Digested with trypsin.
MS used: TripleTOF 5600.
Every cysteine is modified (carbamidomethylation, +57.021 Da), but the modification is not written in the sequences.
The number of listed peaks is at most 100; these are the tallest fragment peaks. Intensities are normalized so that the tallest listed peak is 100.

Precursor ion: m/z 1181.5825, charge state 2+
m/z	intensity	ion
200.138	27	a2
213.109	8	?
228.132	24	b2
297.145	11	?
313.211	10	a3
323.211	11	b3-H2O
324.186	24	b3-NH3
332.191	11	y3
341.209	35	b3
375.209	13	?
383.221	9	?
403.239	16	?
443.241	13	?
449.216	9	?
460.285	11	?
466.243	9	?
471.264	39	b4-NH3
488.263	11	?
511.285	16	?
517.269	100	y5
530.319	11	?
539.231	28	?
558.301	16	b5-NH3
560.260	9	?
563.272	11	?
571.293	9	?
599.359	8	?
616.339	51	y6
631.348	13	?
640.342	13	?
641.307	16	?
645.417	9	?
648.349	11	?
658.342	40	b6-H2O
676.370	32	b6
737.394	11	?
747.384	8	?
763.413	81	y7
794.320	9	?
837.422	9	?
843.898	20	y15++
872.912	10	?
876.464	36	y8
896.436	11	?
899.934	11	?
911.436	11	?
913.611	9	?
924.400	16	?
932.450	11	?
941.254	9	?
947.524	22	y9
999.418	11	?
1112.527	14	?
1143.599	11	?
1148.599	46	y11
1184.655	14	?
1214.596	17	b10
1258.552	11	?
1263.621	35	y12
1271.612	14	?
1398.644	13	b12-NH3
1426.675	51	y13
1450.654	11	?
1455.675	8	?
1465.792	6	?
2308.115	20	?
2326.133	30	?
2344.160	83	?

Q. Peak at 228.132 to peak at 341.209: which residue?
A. Between the peaks lies a gap of 113.077, matching leucine or isoleucine (L/I), for which the residue mass is 113.084.

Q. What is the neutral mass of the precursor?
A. 2361.150 Da, calculated as (m/z − 1.00728) × 2.

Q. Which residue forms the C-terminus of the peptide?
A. It is lysine (K).

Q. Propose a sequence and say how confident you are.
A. QVLFSTPYYDNSALFVGQQGK
Match confidence: near certain
Not ruled out: none found

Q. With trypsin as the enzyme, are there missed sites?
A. No site was missed.